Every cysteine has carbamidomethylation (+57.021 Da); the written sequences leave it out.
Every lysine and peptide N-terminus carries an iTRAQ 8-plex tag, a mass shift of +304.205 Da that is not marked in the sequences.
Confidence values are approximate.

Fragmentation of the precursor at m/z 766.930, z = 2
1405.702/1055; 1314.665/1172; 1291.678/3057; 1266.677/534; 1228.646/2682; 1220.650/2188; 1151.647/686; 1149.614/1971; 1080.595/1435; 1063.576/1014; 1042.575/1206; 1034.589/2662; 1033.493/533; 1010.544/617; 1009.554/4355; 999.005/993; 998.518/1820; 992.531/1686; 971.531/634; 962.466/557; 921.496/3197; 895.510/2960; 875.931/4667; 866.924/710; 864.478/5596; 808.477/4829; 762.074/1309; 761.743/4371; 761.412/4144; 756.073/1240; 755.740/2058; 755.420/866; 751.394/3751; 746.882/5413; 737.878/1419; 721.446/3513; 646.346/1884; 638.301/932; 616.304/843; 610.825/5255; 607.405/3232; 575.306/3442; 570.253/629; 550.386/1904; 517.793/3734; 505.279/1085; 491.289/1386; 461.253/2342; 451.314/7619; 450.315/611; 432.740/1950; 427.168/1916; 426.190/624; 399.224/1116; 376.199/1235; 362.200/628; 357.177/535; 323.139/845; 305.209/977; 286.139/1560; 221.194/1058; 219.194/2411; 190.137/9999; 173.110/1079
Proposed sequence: WAYEEVK (highly likely, 90%)
Theoretical neutral mass: 1531.8496 Da
Cleavages seen: 5 of 6
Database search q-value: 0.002
Protein: phosphoserine transaminase (PTTT1_LOCUS269, A0A8J9WZU8)
Location: 364-370
Observed mass: 1531.845 Da
Order taken from the database: none
Annotated peaks: whole tag = 305.21 | y1 = 451.31 | b1 = 491.29 | y2 = 550.39 | y4 = 808.48 | y5 = 971.53 | y6 = 1042.58

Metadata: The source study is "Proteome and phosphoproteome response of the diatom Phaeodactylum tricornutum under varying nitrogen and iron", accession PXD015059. The sample material stems from Phaeodactylum tricornutum. Conditions of this sample: material: cells. Peptides were produced with trypsin as the protease. These spectra were measured on LTQ Orbitrap Velos.